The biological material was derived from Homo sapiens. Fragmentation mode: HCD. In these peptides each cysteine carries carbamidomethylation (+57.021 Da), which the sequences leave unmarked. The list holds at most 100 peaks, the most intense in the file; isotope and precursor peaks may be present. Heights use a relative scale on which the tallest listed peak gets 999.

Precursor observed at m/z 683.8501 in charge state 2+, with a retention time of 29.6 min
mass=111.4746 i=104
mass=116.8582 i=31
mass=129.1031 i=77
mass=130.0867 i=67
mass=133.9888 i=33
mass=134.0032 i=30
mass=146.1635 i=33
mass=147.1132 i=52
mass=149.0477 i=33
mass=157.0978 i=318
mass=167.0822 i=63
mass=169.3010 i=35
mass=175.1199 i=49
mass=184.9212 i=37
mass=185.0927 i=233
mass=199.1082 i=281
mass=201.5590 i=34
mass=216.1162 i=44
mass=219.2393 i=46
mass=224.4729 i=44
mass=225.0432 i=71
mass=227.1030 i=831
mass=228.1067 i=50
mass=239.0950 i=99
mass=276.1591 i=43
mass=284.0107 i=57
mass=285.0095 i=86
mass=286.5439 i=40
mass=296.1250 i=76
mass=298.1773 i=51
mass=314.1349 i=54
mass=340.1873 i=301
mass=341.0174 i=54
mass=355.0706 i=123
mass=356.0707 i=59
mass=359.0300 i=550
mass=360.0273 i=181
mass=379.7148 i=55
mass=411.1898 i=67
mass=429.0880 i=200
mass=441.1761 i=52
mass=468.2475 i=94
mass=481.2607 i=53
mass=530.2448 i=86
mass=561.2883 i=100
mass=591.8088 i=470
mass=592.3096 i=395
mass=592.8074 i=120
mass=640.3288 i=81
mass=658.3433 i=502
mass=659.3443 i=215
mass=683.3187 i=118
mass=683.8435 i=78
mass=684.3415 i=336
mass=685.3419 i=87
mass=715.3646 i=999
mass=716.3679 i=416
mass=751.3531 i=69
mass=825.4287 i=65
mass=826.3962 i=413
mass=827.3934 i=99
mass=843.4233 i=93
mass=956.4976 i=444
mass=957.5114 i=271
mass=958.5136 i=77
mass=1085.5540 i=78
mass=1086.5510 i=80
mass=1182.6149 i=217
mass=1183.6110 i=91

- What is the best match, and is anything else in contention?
    PSPELQGPPSTEK (0.99)

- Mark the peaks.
  129.1031: y1-H2O
130.0867: y1-NH3
147.1132: y1
157.0978: a2
167.0822: b2-H2O
185.0927: b2
199.1082: internal PE-CO
227.1030: internal PE
228.1067: internal PE 13C
276.1591: y2
296.1250: internal SPE-H2O
314.1349: internal SPE
340.1873: internal PEL
411.1898: b4
468.2475: internal PELQ
561.2883: y5
591.8088: y11++
592.3096: y11++ 13C
592.8074: y11++ 13C2
640.3288: y6-H2O
658.3433: y6
659.3443: y6 13C
715.3646: y7
716.3679: y7 13C
826.3962: y8-NH3
827.3934: y8-NH3 13C
843.4233: y8
956.4976: y9
1085.5540: y10
1086.5510: y10 13C
1182.6149: y11
1183.6110: y11 13C

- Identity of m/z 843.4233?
  The ion y8 accounts for m/z 843.4233: the last 8 residues (QGPPSTEK), charge 1+.

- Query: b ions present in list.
  b2 and b4.

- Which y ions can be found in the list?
  y1, y2, y5, y6, y7, y8, y9, y10 and y11.